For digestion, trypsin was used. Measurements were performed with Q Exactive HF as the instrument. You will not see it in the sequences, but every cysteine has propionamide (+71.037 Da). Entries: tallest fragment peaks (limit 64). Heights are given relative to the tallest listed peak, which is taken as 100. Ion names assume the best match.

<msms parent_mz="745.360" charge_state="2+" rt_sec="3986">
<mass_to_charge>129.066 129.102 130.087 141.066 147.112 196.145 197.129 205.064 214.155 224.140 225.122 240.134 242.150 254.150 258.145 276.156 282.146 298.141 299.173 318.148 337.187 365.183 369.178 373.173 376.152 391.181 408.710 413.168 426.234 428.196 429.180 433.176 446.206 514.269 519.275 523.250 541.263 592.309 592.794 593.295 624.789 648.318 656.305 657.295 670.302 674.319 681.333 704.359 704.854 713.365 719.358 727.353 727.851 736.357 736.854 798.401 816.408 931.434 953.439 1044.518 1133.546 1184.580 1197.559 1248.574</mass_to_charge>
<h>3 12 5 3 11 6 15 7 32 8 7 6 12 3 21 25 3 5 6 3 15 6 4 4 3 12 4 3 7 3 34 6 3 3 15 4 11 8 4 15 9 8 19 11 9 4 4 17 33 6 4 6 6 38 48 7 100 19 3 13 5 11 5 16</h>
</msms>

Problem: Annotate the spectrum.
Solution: [(147.112, "y1+"), (276.156, "y2+"), (391.181, "y3+"), (519.275, "y4+"), (648.318, "y5+"), (719.358, "y6+"), (816.408, "y7+"), (408.710, "y7++"), (931.434, "y8+"), (1044.518, "y9+"), (1248.574, "y11+"), (624.789, "y11++"), (681.333, "y12++"), (242.150, "b2+"), (299.173, "b3+"), (446.206, "b4+"), (674.319, "b6+"), (129.102, "y1-H2O+"), (130.087, "y1-NH3+"), (258.145, "y2-H2O+"), (373.173, "y3-H2O+"), (798.401, "y7-H2O+"), (1184.580, "y11-CH4SO+"), (592.794, "y11-CH4SO++"), (224.140, "b2-H2O+"), (225.122, "b2-NH3+"), (282.146, "b3-NH3+"), (428.196, "b4-H2O+"), (429.180, "b4-NH3+"), (656.305, "b6-H2O+"), (657.295, "b6-NH3+"), (953.439, "b9-H2O+"), (214.155, "a2+"), (713.365, "precursor-CH4SO++"), (736.357, "precursor-H2O++"), (736.854, "precursor-NH3++"), (205.064, "internal-GM[+15.9949]"), (298.141, "internal-PAE"), (318.148, "internal-LGM[+15.9949]"), (376.152, "internal-M[+15.9949]LD"), (413.168, "internal-DPAE"), (426.234, "internal-PAEK"), (433.176, "internal-GM[+15.9949]LD"), (541.263, "internal-PAEKD"), (670.302, "internal-PAEKDE")]

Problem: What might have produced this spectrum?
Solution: QLGM[+15.9949]LDPAEKDEK
Confidence: 99%